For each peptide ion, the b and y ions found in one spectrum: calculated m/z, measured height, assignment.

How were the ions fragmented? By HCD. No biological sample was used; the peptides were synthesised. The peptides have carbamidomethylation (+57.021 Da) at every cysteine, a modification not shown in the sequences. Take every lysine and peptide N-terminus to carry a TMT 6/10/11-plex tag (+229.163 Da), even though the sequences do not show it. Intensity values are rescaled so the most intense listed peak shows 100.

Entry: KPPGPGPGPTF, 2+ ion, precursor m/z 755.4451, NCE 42
'166.086' '4.0' [y1+]
'267.134' '13.0' [y2+]
'364.187' '22.0' [y3+]
'421.208' '8.0' [y4+]
'468.308' '3.0' [b5++]
'496.818' '52.0' [b6++]
'518.261' '27.0' [y5+]
'545.345' '4.0' [b7++]
'573.855' '25.0' [b8++]
'575.282' '7.0' [y6+]
'587.428' '100.0' [b1+]
'672.335' '18.0' [y7+]
'684.481' '10.0' [b2+]
'729.357' '14.0' [y8+]
'826.409' '14.0' [y9+]
'838.555' '18.0' [b4+]
'923.462' '42.0' [y10+]
'992.629' '11.0' [b6+]

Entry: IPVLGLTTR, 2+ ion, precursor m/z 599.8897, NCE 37
'175.119' '9.0' [y1+]
'276.167' '2.0' [y2+]
'343.254' '49.0' [b1+]
'377.214' '1.0' [y3+]
'428.766' '1.0' [y8++]
'440.307' '1.0' [b2+]
'539.375' '5.0' [b3+]
'547.320' '4.0' [y5+]
'652.460' '4.0' [b4+]
'660.404' '5.0' [y6+]
'709.481' '10.0' [b5+]
'759.472' '3.0' [y7+]
'822.565' '5.0' [b6+]
'856.525' '100.0' [y8+]
'923.613' '2.0' [b7+]
'1024.660' '2.0' [b8+]

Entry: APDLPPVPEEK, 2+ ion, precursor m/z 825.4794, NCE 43
'301.207' '57.0' [b1+]
'376.276' '21.0' [y1+]
'398.260' '3.0' [b2+]
'505.318' '16.0' [y2+]
'512.797' '6.0' [y7++]
'513.287' '100.0' [b3+]
'626.371' '17.0' [b4+]
'634.361' '4.0' [y3+]
'723.424' '4.0' [b5+]
'731.414' '62.0' [y4+]
'830.482' '3.0' [y5+]
'919.545' '1.0' [b7+]
'927.535' '8.0' [y6+]
'1024.588' '12.0' [y7+]
'1137.672' '1.0' [y8+]

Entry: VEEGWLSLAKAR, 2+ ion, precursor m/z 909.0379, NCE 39
'175.119' '60.0' [y1+]
'246.156' '10.0' [y2+]
'329.239' '100.0' [b1+]
'458.281' '100.0' [b2+]
'587.324' '79.0' [b3+]
'603.414' '11.0' [y3+]
'615.880' '10.0' [y9++]
'644.345' '47.0' [b4+]
'674.451' '16.0' [y4+]
'680.401' '9.0' [y10++]
'744.922' '7.0' [y11++]
'786.464' '24.0' [b10++]
'787.535' '11.0' [y5+]
'821.982' '17.0' [b11++]
'830.425' '45.0' [b5+]
'874.567' '33.0' [y6+]
'943.509' '26.0' [b6+]
'987.651' '29.0' [y7+]
'1030.541' '18.0' [b7+]
'1143.625' '9.0' [b8+]
'1173.731' '13.0' [y8+]
'1214.662' '11.0' [b9+]
'1230.752' '41.0' [y9+]
'1359.795' '25.0' [y10+]
'1488.837' '28.0' [y11+]
'1642.957' '11.0' [b11+]

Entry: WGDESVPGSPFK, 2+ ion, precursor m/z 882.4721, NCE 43
'376.276' '66.0' [y1+]
'416.250' '29.0' [b1+]
'473.271' '11.0' [b2+]
'523.344' '11.0' [y2+]
'588.298' '100.0' [b3+]
'620.397' '73.0' [y3+]
'707.429' '17.0' [y4+]
'717.341' '52.0' [b4+]
'764.450' '9.0' [y5+]
'804.373' '74.0' [b5+]
'861.503' '77.0' [y6+]
'903.441' '24.0' [b6+]
'960.572' '4.0' [y7+]
'1047.604' '2.0' [y8+]
'1057.515' '4.0' [b8+]
'1144.547' '4.0' [b9+]
'1176.646' '1.0' [y9+]
'1348.695' '1.0' [y11+]

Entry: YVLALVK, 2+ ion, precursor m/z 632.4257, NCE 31
'376.276' '73.0' [y1+]
'393.234' '77.0' [b1+]
'475.344' '54.0' [y2+]
'492.302' '84.0' [b2+]
'588.428' '63.0' [y3+]
'605.386' '64.0' [b3+]
'659.465' '63.0' [y4+]
'676.423' '56.0' [b4+]
'772.549' '100.0' [y5+]
'789.507' '48.0' [b5+]
'871.618' '56.0' [y6+]
'888.576' '28.0' [b6+]

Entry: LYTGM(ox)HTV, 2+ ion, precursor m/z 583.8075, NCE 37
'110.071' '100.0' [imm H]
'118.086' '1.0' [y1+]
'219.134' '11.0' [y2+]
'343.254' '13.0' [b1+]
'356.193' '7.0' [y3+]
'474.744' '6.0' [b6++]
'506.318' '10.0' [b2+]
'525.268' '6.0' [b7++]
'607.365' '8.0' [b3+]
'664.387' '50.0' [b4+]
'811.422' '29.0' [b5+]
'948.481' '1.0' [b6+]

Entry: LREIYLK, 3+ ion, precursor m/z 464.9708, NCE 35
'245.184' '3.0' [y2++]
'250.181' '29.0' [b2++]
'314.703' '38.0' [b3++]
'326.715' '2.0' [y3++]
'343.254' '8.0' [b1+]
'371.245' '11.0' [b4++]
'376.276' '100.0' [y1+]
'452.776' '22.0' [b5++]
'489.360' '94.0' [y2+]
'499.355' '3.0' [b2+]
'509.318' '12.0' [b6++]
'525.829' '3.0' [y6++]
'628.398' '5.0' [b3+]
'652.423' '57.0' [y3+]
'741.482' '5.0' [b4+]
'765.507' '16.0' [y4+]
'894.550' '9.0' [y5+]
'904.545' '11.0' [b5+]
'1017.629' '7.0' [b6+]

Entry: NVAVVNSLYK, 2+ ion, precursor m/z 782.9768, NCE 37
'344.213' '84.0' [b1+]
'376.276' '57.0' [y1+]
'443.282' '64.0' [b2+]
'514.319' '100.0' [b3+]
'539.339' '48.0' [y2+]
'613.387' '74.0' [b4+]
'652.423' '14.0' [y3+]
'712.456' '30.0' [b5+]
'739.455' '21.0' [y4+]
'826.498' '18.0' [b6+]
'853.498' '31.0' [y5+]
'913.530' '17.0' [b7+]
'952.567' '31.0' [y6+]
'1026.615' '8.0' [b8+]
'1051.635' '14.0' [y7+]
'1122.672' '19.0' [y8+]
'1189.678' '5.0' [b9+]
'1221.740' '6.0' [y9+]

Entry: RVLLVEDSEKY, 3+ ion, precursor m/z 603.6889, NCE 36
'182.081' '8.0' [y1+]
'193.639' '8.0' [b1++]
'243.174' '5.0' [b2++]
'299.716' '14.0' [b3++]
'356.258' '28.0' [b4++]
'386.271' '7.0' [b1+]
'405.792' '25.0' [b5++]
'470.313' '34.0' [b6++]
'485.340' '3.0' [b2+]
'527.827' '100.0' [b7++]
'539.339' '56.0' [y2+]
'571.343' '22.0' [b8++]
'598.424' '8.0' [b3+]
'635.864' '17.0' [b9++]
'668.382' '22.0' [y3+]
'711.508' '30.0' [b4+]
'755.414' '71.0' [y4+]
'810.576' '12.0' [b5+]
'814.493' '2.0' [b10++]
'870.441' '45.0' [y5+]
'939.619' '7.0' [b6+]
'999.483' '38.0' [y6+]
'1054.646' '18.0' [b7+]
'1098.552' '11.0' [y7+]
'1141.678' '3.0' [b8+]
'1211.636' '3.0' [y8+]
'1270.720' '8.0' [b9+]
'1324.720' '2.0' [y9+]
'1423.788' '2.0' [y10+]